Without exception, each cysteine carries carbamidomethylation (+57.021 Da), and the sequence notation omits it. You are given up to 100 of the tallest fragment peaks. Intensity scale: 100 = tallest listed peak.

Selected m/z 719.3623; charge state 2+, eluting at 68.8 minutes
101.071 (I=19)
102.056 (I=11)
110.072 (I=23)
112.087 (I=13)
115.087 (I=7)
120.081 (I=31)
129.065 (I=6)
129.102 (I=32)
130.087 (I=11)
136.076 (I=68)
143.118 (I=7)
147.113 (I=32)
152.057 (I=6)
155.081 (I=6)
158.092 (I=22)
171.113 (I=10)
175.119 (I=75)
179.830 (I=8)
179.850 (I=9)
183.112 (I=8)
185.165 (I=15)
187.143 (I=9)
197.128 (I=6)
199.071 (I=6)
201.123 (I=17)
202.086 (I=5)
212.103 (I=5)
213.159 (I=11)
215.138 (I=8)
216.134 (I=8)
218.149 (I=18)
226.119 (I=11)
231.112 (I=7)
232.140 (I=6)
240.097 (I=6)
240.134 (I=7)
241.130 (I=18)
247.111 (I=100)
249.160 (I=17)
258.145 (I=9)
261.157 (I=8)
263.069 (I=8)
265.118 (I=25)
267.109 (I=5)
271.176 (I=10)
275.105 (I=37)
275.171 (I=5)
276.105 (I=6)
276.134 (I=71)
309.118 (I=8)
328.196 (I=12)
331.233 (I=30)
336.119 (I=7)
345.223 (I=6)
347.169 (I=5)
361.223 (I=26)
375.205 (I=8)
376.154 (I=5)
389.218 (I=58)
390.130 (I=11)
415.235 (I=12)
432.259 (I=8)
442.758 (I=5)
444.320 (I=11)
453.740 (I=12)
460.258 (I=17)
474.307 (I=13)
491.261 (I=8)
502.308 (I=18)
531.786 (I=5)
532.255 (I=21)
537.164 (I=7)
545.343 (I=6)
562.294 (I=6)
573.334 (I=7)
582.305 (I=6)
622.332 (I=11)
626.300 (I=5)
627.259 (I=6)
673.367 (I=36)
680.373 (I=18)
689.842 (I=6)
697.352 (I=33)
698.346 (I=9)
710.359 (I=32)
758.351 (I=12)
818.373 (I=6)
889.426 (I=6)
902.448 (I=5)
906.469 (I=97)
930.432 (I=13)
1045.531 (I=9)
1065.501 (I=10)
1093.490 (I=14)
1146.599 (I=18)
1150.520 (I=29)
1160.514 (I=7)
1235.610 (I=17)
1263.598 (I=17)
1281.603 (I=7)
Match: unknown

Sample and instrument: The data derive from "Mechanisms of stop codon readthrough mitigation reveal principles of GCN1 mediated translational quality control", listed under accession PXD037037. Species listed for the study: Caenorhabditis elegans and Homo sapiens. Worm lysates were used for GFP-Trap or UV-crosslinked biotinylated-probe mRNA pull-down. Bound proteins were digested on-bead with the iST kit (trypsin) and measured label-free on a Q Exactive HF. Enzyme: trypsin. Instrument: Q Exactive HF, HCD.